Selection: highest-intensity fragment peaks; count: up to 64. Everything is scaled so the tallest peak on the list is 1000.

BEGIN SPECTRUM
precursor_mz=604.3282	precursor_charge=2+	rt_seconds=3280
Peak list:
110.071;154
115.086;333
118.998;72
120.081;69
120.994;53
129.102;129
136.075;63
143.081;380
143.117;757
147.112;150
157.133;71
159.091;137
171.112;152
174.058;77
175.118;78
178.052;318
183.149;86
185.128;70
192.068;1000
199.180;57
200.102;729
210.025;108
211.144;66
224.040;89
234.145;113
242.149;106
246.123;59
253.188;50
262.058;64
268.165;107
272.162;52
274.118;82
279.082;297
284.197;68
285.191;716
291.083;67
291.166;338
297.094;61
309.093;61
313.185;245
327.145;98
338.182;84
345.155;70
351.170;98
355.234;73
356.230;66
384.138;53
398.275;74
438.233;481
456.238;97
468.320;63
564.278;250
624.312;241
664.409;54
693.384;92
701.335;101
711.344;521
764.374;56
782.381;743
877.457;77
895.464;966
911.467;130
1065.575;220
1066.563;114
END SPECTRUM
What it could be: {"AAGILASWFGSK": "very strong"}
Monoisotopic mass: 1206.6397 Da | Precursor mass error: +1.8 ppm | Bonds covered: 10 of 11 | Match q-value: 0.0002 | Precursor neutral mass: 1206.642 Da | Order taken from the database: none
Explained peaks: 147.112 (y1) | 234.145 (y2) | 291.166 (y3) | 438.233 (y4) | 624.312 (y5) | 711.344 (y6) | 782.381 (y7) | 895.464 (y8) | 1065.575 (y10) | 143.081 (b2) | 200.102 (b3) | 313.185 (b4) | 129.102 (y1-H2O) | 764.374 (y7-H2O) | 877.457 (y8-H2O) | 115.086 (a2) | 285.191 (a4) | 143.117 (internal GI-CO) | 157.133 (internal LA-CO) | 171.112 (internal GI) | 185.128 (internal LA) | 242.149 (internal AGI) | 246.123 (internal SW-CO) | 272.162 (internal LAS) | 274.118 (internal SW) | 284.197 (internal GIL) | 327.145 (internal ASW-H2O) | 345.155 (internal ASW) | 355.234 (internal AGIL) | 120.081 (F immonium) | 159.091 (W immonium)

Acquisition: Cleavage enzyme: trypsin. The instrument used was Q Exactive HF.